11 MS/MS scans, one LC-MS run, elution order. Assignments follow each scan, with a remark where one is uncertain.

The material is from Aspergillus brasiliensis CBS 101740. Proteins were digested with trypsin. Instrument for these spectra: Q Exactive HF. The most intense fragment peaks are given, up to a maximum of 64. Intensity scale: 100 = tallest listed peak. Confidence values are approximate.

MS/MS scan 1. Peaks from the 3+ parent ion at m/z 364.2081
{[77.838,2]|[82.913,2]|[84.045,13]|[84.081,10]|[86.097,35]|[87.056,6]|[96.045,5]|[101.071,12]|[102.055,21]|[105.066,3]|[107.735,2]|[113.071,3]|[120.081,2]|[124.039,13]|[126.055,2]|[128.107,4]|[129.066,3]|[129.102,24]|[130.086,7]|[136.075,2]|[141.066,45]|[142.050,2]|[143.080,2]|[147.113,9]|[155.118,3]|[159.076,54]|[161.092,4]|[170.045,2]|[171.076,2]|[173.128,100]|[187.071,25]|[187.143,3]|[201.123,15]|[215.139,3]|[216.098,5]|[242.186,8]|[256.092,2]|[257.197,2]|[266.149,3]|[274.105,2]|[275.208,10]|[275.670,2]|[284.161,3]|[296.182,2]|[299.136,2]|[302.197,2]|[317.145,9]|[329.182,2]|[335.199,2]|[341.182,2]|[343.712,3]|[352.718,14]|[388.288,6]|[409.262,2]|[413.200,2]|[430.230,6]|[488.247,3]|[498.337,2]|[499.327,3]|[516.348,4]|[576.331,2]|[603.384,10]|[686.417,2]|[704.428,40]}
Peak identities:
imm E-H2O: 84.045
imm K-NH3: 84.081
imm L/I: 86.097
imm Q: 101.071
imm E: 102.055
y1-H2O: 129.102
y1-NH3: 130.086
y1: 147.113
a2: 159.076
b2: 187.071
b3-H2O: 256.092
y2-H2O: 257.197
b3: 274.105
y2: 275.208
int(TSQ-H2O): 299.136
y5(2+): 302.197
int(TSQ): 317.145
int(SQL): 329.182
y6-H2O(2+): 343.712
y6(2+): 352.718
y3: 388.288
y7(2+): 409.262
int(ITSQ): 430.230
y4-H2O: 498.337
y4-NH3: 499.327
y4: 516.348
y5: 603.384
y6-H2O: 686.417
y6: 704.428
Candidate: GESITSQLKK (very strong, 99%)
Share of listed intensity explained: 56%
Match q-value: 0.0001
Order taken from the database: G1-E2

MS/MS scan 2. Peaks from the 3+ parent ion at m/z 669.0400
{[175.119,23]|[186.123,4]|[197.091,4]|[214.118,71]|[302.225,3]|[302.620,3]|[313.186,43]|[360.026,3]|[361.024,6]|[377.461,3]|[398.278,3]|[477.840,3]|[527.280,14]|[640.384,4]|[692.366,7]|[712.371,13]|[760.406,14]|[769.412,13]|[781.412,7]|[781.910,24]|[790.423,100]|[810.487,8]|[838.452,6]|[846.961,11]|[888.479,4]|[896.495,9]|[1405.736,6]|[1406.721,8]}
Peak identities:
y1: 175.119
a2: 186.123
b2-NH3: 197.091
b2: 214.118
b3: 313.186
y11(2+): 692.366
y13-H2O(2+): 781.412
y13-NH3(2+): 781.910
y13(2+): 790.423
y14-NH3(2+): 838.452
y14(2+): 846.961
y15(2+): 896.495
Candidate: VNVIPVSQQQAQERPRR (strong, 90%)
Share of listed intensity explained: 74%
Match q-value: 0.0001
Order taken from the database: V1-N2, P5-V6, S7-R16

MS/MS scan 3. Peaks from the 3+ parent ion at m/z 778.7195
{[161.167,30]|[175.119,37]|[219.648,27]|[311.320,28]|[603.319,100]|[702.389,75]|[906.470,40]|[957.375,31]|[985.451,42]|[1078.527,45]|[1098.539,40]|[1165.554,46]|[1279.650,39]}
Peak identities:
y1: 175.119
y6: 603.319
y7: 702.389
y9: 906.470
y11: 1078.527
b11: 1098.539
y12: 1165.554
Candidate: GLGLRQDGTAEASGDGFVGQATAR (strong, 90%)
Share of listed intensity explained: 66%
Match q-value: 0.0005
Order taken from the database: G1-E11, G14-D15, G16-F17, G19-A23

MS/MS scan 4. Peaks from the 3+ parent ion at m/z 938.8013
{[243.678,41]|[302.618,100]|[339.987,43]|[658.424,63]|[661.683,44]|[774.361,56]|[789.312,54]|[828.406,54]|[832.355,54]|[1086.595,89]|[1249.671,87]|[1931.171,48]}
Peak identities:
b5(2+): 302.618
y6: 658.424
b14-H2O(2+): 774.361
b7: 789.312
y10: 1086.595
y11: 1249.671
Candidate: YDSTHGQFKGTIETYEEGLIVNGKK (weak, 60%)

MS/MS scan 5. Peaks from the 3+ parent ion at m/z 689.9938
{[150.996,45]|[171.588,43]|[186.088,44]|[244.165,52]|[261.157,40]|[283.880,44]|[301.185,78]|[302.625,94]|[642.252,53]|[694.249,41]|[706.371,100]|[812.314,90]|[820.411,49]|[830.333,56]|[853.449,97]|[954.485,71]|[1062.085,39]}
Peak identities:
int(GQ): 186.088
y2: 244.165
y3: 301.185
b5: 642.252
y6: 706.371
b7-H2O: 812.314
b7: 830.333
y7: 853.449
y8: 954.485
Candidate: M[+15.9949]LHDESTVGQTFELYGPK (strong, 90%)
Share of listed intensity explained: 62%
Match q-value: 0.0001
Order taken from the database: M1-E5, S6-T7, V8-Q10, E13-Y15, P17-K18

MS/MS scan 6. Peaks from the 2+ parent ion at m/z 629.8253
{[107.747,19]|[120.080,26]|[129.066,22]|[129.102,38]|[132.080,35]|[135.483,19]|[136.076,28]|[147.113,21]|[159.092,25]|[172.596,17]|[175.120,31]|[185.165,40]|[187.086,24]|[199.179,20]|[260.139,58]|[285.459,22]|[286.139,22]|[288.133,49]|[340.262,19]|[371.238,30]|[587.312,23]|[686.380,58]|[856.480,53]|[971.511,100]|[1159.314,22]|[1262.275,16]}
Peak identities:
imm W: 159.092
y1: 175.120
a2: 260.139
int(DGL): 286.139
b2: 288.133
y3: 371.238
y5: 587.312
y6: 686.380
y8: 856.480
y9: 971.511
Candidate: TWDGLVSEPVR (very strong, 99%)
Share of listed intensity explained: 54%
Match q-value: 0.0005
Order taken from the database: T1-W2, G4-L5, S7-E8, P9-V10

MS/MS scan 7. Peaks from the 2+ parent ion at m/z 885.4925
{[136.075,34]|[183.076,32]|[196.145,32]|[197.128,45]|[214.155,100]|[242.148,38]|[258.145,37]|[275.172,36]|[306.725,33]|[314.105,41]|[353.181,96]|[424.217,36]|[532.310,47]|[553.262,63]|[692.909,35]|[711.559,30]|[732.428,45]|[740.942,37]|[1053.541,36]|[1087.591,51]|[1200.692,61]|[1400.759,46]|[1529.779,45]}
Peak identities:
a2: 214.155
b2: 242.148
y2-NH3: 258.145
y2: 275.172
b3-NH3: 353.181
b4-NH3: 424.217
y5: 532.310
b5-NH3: 553.262
y7: 732.428
y10: 1087.591
y11: 1200.692
y13: 1400.759
Candidate: QIQAELNQLSISAVQK (strong, 90%)
Share of listed intensity explained: 62%
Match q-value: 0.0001
Order taken from the database: Q1-I2, A4-E5, N7-L9, S10-I11, S12-V14, Q15-K16

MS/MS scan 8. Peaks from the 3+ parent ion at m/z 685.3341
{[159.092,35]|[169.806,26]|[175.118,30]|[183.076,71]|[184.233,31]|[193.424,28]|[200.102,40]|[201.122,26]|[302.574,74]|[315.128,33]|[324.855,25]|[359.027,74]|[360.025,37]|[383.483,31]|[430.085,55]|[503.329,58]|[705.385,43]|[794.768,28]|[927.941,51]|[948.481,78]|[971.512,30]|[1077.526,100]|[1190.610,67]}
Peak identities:
imm W: 159.092
b2-NH3: 183.076
b2: 200.102
int(TV): 201.122
b3: 315.128
y4: 503.329
y6: 705.385
y16(2+): 927.941
y8: 948.481
y9: 1077.526
y10: 1190.610
Candidate: AQDSFDTVIEGWSDSRLK (strong, 90%)
Share of listed intensity explained: 56%
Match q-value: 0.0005
Order taken from the database: A1-Q2, S4-V8, G11-W12, S13-D14, S15-K18

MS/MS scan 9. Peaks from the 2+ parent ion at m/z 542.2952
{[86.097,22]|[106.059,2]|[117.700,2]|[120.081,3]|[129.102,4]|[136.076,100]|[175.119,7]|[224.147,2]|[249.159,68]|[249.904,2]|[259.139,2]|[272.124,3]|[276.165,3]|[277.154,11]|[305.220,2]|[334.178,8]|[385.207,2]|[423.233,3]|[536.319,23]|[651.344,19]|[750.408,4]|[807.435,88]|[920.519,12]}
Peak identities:
imm L/I: 86.097
imm F: 120.081
imm Y: 136.076
y1: 175.119
a2: 249.159
int(GVD): 272.124
y2: 276.165
b2: 277.154
b3: 334.178
int(LGVD): 385.207
y3: 423.233
y4: 536.319
y5: 651.344
y6: 750.408
y7: 807.435
y8: 920.519
Candidate: YLGVDLFTR (very strong, 99%)
Share of listed intensity explained: 96%
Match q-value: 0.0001
Order taken from the database: none

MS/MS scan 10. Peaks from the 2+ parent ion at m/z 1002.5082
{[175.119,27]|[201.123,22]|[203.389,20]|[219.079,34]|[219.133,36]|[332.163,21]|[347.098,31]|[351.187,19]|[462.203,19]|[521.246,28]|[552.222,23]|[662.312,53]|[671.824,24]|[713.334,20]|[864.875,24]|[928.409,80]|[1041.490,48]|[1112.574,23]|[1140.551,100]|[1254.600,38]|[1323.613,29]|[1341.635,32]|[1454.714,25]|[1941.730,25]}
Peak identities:
y2-H2O: 201.123
int(M[+15.9949]A): 219.079
y2: 219.133
int(IM[+15.9949]A): 332.163
b9(2+): 521.246
b12-H2O(2+): 662.312
b8: 928.409
b9: 1041.490
b10: 1140.551
b11: 1254.600
b12-H2O: 1323.613
b12: 1341.635
b13: 1454.714
Candidate: ALRENDNDIVNSIM[+15.9949]ALSI (strong, 90%)
Share of listed intensity explained: 68%
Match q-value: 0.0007
Order taken from the database: A1-D8, M14-L16, S17-I18

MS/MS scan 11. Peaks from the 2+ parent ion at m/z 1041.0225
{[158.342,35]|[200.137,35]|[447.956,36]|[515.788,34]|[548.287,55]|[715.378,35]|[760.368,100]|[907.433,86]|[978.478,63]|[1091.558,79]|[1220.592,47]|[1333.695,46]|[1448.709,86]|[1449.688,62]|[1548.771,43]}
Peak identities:
y4: 548.287
y6: 760.368
y7: 907.433
y8: 978.478
y9: 1091.558
y10: 1220.592
y11: 1333.695
y12: 1448.709
Candidate: SGIEFVDLEIAFPDEMLR (strong, 90%)
Share of listed intensity explained: 67%
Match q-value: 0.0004
Order taken from the database: S1-V6, P13-D14, E15-R18